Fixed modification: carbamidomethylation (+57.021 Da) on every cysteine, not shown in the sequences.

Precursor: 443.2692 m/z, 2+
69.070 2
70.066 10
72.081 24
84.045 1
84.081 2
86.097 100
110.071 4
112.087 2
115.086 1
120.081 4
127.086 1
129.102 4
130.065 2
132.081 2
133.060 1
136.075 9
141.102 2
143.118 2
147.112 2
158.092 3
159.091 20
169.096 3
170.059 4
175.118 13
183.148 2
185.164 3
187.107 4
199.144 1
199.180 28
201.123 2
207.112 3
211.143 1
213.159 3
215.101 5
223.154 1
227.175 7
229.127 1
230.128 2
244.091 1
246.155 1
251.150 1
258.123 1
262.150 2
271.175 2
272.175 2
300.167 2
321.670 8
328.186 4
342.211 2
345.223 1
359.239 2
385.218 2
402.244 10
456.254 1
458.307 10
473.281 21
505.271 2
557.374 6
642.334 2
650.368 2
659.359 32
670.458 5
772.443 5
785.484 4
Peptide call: ILWAGGLR (confidence 99%)
Mods: none; Formula: C42H68N12O9; Theoretical neutral mass: 884.5232 Da; Intensity explained: 64%; Organism: Phaeodactylum tricornutum; Precursor neutral mass: 884.524 Da
What each peak is: 86.097 (imm(L/I)), 112.087 (imm(R-NH3)), 158.092 (y1-NH3), 159.091 (imm(W)), 175.118 (y1), 199.180 (a2), 227.175 (b2), 230.128 (internal-WA-CO), 258.123 (internal-WA), 271.175 (y2-NH3), 272.175 (internal-LW-CO), 300.167 (internal-LW), 321.670 (y6-NH3++), 345.223 (y3), 385.218 (y4-NH3), 402.244 (y4), 456.254 (y5-NH3), 473.281 (y5), 642.334 (y6-NH3), 659.359 (y6), 772.443 (y7)

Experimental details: The sample derives from Phaeodactylum tricornutum. Conditions of this sample: material: cells. Digest: trypsin. The instrument was Q Exactive Plus.